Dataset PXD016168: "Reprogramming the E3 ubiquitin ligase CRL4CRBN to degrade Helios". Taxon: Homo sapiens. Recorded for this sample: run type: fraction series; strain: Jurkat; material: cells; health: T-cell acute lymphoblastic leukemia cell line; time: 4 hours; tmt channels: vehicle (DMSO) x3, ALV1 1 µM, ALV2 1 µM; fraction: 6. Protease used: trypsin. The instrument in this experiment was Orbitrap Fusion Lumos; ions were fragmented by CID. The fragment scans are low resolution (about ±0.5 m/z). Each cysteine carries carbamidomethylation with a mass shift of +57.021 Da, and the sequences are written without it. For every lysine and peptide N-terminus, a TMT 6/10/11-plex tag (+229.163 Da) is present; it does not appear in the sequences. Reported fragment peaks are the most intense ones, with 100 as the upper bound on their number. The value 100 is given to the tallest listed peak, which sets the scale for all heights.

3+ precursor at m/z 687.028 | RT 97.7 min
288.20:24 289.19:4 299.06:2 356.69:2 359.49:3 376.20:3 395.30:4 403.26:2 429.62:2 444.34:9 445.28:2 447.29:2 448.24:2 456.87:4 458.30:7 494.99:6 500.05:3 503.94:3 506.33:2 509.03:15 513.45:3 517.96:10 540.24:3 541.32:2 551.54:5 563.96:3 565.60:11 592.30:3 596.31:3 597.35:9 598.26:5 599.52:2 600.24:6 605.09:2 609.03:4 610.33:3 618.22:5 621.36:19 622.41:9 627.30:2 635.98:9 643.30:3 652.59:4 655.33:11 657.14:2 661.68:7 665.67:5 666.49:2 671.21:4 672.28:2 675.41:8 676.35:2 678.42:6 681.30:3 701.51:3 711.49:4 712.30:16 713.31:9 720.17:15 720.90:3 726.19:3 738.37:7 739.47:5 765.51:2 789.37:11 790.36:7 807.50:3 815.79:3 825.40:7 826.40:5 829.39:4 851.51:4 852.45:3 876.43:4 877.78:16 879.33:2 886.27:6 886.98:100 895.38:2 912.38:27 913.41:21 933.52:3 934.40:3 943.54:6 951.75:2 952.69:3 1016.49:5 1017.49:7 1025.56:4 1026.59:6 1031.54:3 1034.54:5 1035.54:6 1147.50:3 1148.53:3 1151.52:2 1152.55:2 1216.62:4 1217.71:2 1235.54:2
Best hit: LYDPASGTISLDGHDIR
Certainty: 99%
Calculated mass: 2058.0585 Da
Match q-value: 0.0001
Protein match: ATP-binding cassette sub-family B member 10, mitochondrial (ABCB10, Q9NRK6)
Taxon: Homo sapiens
Order not fixed by the main ion series: L1-Y2, P4-A5, I16-R17
Fragment matches: 288.20 (y2); 403.26 (y3); 506.33 (b2); 509.03 (b8-H2O++); 517.96 (b8++); 540.24 (y4); 592.30 (y11++); 597.35 (y5); 621.36 (b3); 622.41 (b3 13C); 635.98 (y12++); 712.30 (y6); 713.31 (y6 13C); 720.17 (y14++); 789.37 (b5); 790.36 (b5 13C); 825.40 (y7); 826.40 (y7 13C); 876.43 (b6); 912.38 (y8); 933.52 (b7); 1025.56 (y9); 1034.54 (b8); 1147.50 (b9)